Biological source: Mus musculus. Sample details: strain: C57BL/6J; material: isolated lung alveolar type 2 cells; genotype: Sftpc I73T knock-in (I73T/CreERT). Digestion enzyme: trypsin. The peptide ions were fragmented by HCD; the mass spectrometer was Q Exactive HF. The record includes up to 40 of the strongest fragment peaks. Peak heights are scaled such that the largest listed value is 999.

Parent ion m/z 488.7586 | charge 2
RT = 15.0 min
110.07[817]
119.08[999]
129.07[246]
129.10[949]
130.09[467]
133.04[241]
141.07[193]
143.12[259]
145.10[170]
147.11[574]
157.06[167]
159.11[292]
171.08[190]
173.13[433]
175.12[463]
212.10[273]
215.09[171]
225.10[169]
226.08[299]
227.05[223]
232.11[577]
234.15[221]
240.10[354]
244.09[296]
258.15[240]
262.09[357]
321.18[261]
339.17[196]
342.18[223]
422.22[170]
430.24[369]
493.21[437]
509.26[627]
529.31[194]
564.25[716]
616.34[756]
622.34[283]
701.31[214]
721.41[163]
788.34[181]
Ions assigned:
157.06  b2-H2O
175.12  y1
244.09  b3-H2O
342.18  y3-NH3
430.24  y4
529.31  y5
616.34  y6
First choice: SSSVSVAPSR
How sure: 0.90
Other candidates: nothing close
Modifications: none
Formula: C39H69N13O16
Calculated monoisotopic mass: 975.4985 Da
Precursor error: +4.2 ppm
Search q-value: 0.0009
From protein: Outer dynein arm-docking complex subunit 2 (Odad2, B2RY50)
Location: 392-401
Taxon: Mus musculus
Neutral mass: 975.503 Da
Residues whose order the peaks leave open: S1-V4, A7-S9
Further peaks fit a co-eluting peptide: TC(cam)VADESHAGC(cam)EK [z=3] - y1 147.11, b2 262.09, y4 493.21, y5 564.25, y6 701.31, y7 788.34